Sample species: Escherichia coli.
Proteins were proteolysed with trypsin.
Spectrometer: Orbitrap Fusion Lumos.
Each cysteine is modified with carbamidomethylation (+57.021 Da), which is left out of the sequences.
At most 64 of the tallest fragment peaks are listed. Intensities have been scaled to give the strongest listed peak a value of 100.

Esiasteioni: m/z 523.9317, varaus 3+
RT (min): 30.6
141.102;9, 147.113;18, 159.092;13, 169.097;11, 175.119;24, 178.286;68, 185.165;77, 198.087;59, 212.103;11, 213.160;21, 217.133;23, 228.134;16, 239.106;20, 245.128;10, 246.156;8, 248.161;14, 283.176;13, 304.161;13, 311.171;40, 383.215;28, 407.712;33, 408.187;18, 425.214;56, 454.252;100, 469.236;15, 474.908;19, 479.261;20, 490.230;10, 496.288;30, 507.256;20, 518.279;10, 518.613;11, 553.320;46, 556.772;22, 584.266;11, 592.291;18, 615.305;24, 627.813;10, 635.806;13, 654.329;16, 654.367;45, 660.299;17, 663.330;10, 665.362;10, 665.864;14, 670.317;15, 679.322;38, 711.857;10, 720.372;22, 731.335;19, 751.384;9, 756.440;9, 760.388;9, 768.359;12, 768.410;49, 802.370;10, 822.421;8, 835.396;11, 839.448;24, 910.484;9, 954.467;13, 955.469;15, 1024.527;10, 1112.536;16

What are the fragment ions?
175.119 [y1 +R]; 246.156 [y2 +A]; 383.215 [y3 +H]; 454.252 [y4 +A]; 553.320 [y5 +V]; 654.367 [y6 +T]; 768.410 [y7 +N]; 839.448 [y8 +A]; 910.484 [y9 +A]; 1024.527 [y10 +N]; 627.813 [y12++ +TE]; 663.330 [y13++ +A]; 711.857 [y14++ +P]; 474.908 [y14+++]; 245.128 [b2 +FP]; 660.299 [b6]; 731.335 [b7 +A]; 802.370 [b8 +A]; 751.384 [y7-NH3]; 822.421 [y8-NH3]; 654.329 [y13-H2O++]; 217.133 [a2]; 584.266 [internal PATENA]

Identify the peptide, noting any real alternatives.
FPATENAANTVAHAR
Probability: 0.99
Other candidates: -